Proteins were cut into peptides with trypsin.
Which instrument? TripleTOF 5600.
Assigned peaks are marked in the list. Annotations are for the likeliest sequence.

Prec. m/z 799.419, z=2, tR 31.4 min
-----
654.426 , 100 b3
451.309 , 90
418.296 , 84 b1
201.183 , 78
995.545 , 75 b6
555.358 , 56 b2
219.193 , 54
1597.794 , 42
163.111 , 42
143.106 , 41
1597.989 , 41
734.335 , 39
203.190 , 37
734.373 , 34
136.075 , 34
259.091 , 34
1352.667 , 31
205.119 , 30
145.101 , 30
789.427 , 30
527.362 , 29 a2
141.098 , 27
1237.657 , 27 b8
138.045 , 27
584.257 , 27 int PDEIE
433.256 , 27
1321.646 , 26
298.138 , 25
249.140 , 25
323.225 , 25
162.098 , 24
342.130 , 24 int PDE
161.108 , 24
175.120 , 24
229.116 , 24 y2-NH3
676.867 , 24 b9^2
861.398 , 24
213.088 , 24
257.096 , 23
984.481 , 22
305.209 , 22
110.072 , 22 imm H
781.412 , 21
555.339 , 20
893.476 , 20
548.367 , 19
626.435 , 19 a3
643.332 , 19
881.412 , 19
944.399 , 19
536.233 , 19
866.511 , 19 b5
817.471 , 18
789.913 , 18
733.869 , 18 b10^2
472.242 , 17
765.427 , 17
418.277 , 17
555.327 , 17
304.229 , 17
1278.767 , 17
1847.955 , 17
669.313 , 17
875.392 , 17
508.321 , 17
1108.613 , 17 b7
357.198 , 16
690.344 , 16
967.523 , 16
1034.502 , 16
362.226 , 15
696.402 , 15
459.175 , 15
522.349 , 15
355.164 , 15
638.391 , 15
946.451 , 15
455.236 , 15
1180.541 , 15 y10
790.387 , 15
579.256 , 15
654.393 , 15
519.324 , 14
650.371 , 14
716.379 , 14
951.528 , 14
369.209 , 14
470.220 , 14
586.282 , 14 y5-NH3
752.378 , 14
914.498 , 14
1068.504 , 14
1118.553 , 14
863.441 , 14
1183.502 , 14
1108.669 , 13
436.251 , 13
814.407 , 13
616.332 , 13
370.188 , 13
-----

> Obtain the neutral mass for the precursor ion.
1596.823 Da; that is (m/z − 1.00728) times 2.

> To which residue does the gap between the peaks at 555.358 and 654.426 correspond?
Taking the difference yields 99.068, in agreement with valine (V), residue mass 99.068.

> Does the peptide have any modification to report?
Yes, this peptide carries an iTRAQ 8-plex tag on the N-terminus.

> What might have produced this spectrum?
[iTRAQ8plex]-LHVPDEIEDNL
Match probability: 99%